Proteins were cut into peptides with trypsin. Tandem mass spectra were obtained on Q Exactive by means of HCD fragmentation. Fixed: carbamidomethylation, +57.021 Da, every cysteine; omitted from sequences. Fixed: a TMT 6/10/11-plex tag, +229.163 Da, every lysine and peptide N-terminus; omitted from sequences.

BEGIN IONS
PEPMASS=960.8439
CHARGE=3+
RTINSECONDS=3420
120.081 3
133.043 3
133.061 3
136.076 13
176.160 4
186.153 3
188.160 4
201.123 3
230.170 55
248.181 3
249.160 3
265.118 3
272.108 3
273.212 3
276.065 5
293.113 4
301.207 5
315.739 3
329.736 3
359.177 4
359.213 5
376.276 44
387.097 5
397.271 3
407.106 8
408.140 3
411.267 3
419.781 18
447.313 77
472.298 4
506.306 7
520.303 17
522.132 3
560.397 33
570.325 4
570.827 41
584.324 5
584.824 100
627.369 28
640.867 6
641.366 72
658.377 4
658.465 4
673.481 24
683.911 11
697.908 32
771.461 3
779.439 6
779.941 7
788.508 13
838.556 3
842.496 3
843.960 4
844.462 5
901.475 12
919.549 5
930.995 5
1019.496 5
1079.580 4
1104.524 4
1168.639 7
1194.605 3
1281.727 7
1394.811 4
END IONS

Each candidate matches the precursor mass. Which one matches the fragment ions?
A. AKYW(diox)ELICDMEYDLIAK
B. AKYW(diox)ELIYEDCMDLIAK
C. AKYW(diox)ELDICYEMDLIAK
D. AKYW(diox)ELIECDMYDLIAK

Option B, AKYW(diox)ELIYEDCMDLIAK. Counting the matched b and y ions gives 17 for A, 23 for B, 16 for C and 17 for D.

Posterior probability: 0.90
Annotation: 133.043 (Imm-C(cam)); 136.076 (Imm-Y); 230.170 (intact tag); 265.118 (int YE-CO); 273.212 (a(1)); 276.065 (int DC); 293.113 (int YE); 301.207 (b(1)); 329.736 (b(2)^2); 376.276 (y(1)); 407.106 (int DCM); 408.140 (int YED); 411.267 (b(3)^2); 447.313 (y(2)); 520.303 (b(4)^2); 522.132 (int DCMD); 560.397 (y(3)); 584.824 (b(5)^2); 641.366 (b(6)^2); 658.465 (b(2)); 673.481 (y(4)); 697.908 (b(7)^2); 779.439 (b(8)^2); 779.941 (b(8)^2+i); 788.508 (y(5)); 843.960 (b(9)^2); 844.462 (b(9)^2+i); 901.475 (b(10)^2); 919.549 (y(6)); 1079.580 (y(7)); 1104.524 (b(13)^2); 1168.639 (b(5)); 1194.605 (y(8)); 1281.727 (b(6)); 1394.811 (b(7))